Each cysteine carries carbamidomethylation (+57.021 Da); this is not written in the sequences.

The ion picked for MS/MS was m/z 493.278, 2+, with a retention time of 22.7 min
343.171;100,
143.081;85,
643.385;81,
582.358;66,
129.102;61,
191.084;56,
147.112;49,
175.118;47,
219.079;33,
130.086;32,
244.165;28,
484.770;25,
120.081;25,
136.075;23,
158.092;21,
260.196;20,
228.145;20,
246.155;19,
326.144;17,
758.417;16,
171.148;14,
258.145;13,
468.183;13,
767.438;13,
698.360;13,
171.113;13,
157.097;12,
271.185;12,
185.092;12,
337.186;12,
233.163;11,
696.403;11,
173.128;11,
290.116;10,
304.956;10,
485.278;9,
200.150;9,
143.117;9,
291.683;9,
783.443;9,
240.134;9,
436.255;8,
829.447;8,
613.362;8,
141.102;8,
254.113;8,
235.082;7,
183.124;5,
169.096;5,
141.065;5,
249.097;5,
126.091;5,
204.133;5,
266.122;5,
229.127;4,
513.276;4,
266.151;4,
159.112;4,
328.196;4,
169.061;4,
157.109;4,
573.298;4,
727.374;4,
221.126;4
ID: REGQVQLR
P(correct): 40%
Not ruled out: RPAAATATAR (20%)
Ion assignments under the best match:
* 175.118 = y1
* 643.385 = y5
* 829.447 = y7
* 343.171 = b3
* 698.360 = b6
* 157.109 = y1-18
* 158.092 = y1-17
* 326.144 = b3-17
* 484.770 = precursor-17(2+)
Probably co-isolated: SMANPPAAVK [z=2] - y1 147.112, b2 219.079, b3 290.116, y6 582.358, y7 696.403, y8 767.438

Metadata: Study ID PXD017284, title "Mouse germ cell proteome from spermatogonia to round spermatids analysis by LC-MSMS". Sampled organism(s): Mus musculus. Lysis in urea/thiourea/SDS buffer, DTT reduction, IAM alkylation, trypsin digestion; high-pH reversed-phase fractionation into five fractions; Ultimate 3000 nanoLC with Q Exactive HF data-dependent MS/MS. Conditions of this sample: material: male germ cells; fraction: fraction 2. The protein sample was treated with trypsin for digestion. The instrument in this experiment was Q Exactive HF; ions were fragmented by HCD.